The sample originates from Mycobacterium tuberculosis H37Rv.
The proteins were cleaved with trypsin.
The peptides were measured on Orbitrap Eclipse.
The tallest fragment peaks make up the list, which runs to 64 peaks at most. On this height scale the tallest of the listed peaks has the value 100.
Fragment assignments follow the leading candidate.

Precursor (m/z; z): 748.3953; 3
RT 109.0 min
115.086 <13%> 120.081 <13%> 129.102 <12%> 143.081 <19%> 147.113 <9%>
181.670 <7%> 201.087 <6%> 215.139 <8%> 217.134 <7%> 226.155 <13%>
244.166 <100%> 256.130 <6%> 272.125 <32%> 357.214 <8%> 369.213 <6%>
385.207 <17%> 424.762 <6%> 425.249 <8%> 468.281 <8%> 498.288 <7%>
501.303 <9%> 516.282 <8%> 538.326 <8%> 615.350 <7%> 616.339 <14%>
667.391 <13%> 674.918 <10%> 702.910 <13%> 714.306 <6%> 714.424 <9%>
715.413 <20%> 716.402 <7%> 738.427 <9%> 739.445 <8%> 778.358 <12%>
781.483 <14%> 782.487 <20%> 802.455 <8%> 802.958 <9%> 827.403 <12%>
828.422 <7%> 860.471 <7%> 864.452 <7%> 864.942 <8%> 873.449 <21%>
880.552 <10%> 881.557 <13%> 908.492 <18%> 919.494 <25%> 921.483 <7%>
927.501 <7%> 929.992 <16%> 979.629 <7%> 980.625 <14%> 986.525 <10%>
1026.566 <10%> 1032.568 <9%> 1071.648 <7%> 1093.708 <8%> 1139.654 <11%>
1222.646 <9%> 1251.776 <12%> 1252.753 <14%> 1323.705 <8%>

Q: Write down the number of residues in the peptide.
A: The peptide is 21 residues long.

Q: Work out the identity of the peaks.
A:
244.166  y2
272.125  b3
919.494  y9
873.449  y16^2
143.081  b2
385.207  b4
929.992  y17^2
616.339  y6
226.155  y2-H2O
115.086  a2
120.081  imm(F)
129.102  y1-H2O
986.525  y18^2
1222.646  y11
147.113  y1
501.303  y5
1032.568  y10
864.942  y16-NH3^2
1323.705  y12
357.214  a4
498.288  b5
921.483  y17-NH3^2
864.452  y16-H2O^2
201.087  internal AE

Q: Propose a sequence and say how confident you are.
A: AAEILGVEHTW[Trp->Kynurenin]LGFVDSGLPK (fairly high, 90%)

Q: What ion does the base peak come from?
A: m/z 244.166 is labelled y2, which refers to the last 2 residues (PK), charge 1+.